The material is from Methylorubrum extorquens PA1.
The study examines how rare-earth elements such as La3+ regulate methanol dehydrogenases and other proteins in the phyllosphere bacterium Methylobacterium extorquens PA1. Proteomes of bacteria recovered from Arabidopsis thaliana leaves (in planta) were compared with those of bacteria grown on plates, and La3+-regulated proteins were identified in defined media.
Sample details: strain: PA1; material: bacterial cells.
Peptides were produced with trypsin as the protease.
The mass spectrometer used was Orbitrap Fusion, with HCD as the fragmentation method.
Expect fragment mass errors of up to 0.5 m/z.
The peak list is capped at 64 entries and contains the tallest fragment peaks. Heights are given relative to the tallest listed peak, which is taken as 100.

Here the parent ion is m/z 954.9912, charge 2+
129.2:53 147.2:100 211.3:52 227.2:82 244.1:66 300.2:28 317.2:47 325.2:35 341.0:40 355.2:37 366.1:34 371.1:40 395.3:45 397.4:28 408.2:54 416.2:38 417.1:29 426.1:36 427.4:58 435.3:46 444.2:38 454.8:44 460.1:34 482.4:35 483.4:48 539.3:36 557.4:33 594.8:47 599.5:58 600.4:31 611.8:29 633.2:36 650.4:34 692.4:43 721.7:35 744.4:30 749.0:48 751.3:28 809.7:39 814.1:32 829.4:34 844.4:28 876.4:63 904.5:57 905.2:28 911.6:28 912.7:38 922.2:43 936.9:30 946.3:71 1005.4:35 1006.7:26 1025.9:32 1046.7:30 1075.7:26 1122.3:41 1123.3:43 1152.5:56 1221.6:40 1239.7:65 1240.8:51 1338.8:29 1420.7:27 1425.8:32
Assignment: ILADASVSFTDNC[+57.0215]VVGIK [confident]
Calculated mass: 1907.9663 Da
Mass error: +0.8 ppm
Explained intensity: 30%
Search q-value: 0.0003
Source protein: Fumarate hydratase class II (fumC, A0AAX3W8Y6)
Protein positions: 382-399
Protein's organism: Methylorubrum extorquens
Neutral mass: 1907.968 Da
Order taken from the database: A3-D4, F9-V14, G16-I17
Ion assignments: 147.2 = y1 | 227.2 = b2 | 946.3 = prec-H2O++ | 1239.7 = y11 | 904.5 = y8 or b9 | 1152.5 = y10 | 129.2 = y1-H2O | 1240.8 = y11 M+1 | 749.0 = y14++ | 317.2 = y3 | 416.2 = y4 | 1005.4 = y9 or b10 | 1425.8 = y13 | 1338.8 = y12 | 300.2 = y3-NH3